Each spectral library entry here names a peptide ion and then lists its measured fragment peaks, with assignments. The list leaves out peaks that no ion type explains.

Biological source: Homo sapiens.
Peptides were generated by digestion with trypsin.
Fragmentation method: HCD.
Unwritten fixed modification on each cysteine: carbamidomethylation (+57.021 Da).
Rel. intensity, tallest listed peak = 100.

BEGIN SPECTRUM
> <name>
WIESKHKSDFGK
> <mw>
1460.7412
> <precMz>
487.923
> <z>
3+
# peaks
	102.055:27% = imm(E)
	110.071:68% = imm(H)
	120.081:39% = imm(F)
	129.102:100% = y1-H2O
	130.086:23% = y1-NH3
	147.113:35% = y1
	159.091:39% = imm(W)
	186.123:7% = y2-H2O
	187.108:5% = y2-NH3
	204.133:26% = y2
	272.177:18% = a2
	351.202:16% = y3
	553.257:8% = y5
	573.293:7% = y10-NH3++
	638.344:7% = y11++
	681.352:5% = y6
	818.405:18% = y7
END SPECTRUM
Reliability: 99%

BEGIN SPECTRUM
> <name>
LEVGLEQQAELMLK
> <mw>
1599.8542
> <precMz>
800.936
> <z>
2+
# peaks
	129.103:9% = y1-H2O
	130.087:9% = y1-NH3
	147.113:23% = y1
	215.140:41% = a2
	243.135:100% = b2
	260.197:28% = y2
	270.180:10% = VGL internal
	300.157:16% = GLE internal
	342.204:16% = b3
	371.231:10% = a4
	381.213:14% = b4-H2O
	391.239:32% = y3
	399.224:45% = b4
	484.314:27% = a5
	494.297:7% = b5-H2O
	504.321:27% = y4
	512.309:49% = b5
	613.356:48% = a6
	633.365:16% = y5
	641.350:7% = b6
	679.874:12% = y12++
	680.376:13% = y12++ isotope
	704.405:27% = y6
	815.437:8% = y7-NH3
	832.461:23% = y7
	943.491:17% = y8-NH3
	960.522:39% = y8
	968.511:3% = b9
	1072.538:6% = y9-NH3
	1089.562:54% = y9
	1202.644:12% = y10
	1259.670:44% = y11
	1358.740:15% = y12
END SPECTRUM
Reliability: 99%

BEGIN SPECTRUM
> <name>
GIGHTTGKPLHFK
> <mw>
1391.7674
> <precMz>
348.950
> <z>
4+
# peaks
	110.072:34% = imm(H)
	120.081:10% = imm(F)
	129.102:86% = y1-H2O
	130.087:13% = y1-NH3
	143.118:100% = a2
	147.113:13% = y1
	167.093:19% = GH-CO internal
	171.113:6% = b2
	175.108:4% = TT-CO internal
	186.124:13% = GK internal
	195.088:55% = GH internal
	203.103:3% = TT internal
	239.114:2% = HT internal
	251.150:6% = LH internal
	257.140:5% = HF-CO internal
	276.171:3% = y7+++
	278.125:6% = GHT-H2O internal
	285.135:12% = HF internal
	294.181:16% = y2
	296.135:14% = GHT internal
	321.192:25% = y5++
	389.221:3% = y10+++
	398.219:3% = LHF internal
	408.228:6% = y11+++
	408.562:6% = y11+++ isotope
	431.240:18% = y3
	464.274:3% = y8++
	495.272:9% = PLHF internal
	514.798:8% = y9++
	544.325:10% = y4
	641.377:39% = y5
	826.496:4% = y7
END SPECTRUM
Reliability: 99%

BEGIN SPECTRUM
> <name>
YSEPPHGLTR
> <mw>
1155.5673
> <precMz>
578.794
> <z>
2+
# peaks
	102.056:17% = imm(E)
	110.072:7% = imm(H)
	136.077:61% = imm(Y)
	175.120:11% = y1
	195.114:3% = PP internal
	199.073:5% = SE-H2O internal
	217.083:4% = SE internal
	223.109:14% = a2
	227.104:4% = EP internal
	233.093:19% = b2-H2O
	251.104:12% = b2
	292.171:22% = y5++
	296.125:4% = SEP-H2O internal
	314.136:8% = SEP internal
	331.692:5% = y6-H2O++
	340.697:20% = y6++
	362.137:12% = b3-H2O
	380.218:3% = y7-H2O++
	389.224:100% = y7++
	444.740:18% = y8-H2O++
	446.274:12% = y4
	477.201:3% = b4
	497.260:3% = y9++
	569.789:3% = precursor-H2O++
	570.287:3% = precursor-NH3++
	583.335:10% = y5
	680.388:33% = y6
	760.413:4% = y7-NH3
	777.441:59% = y7
	906.483:10% = y8
	993.518:8% = y9
END SPECTRUM
Reliability: 99%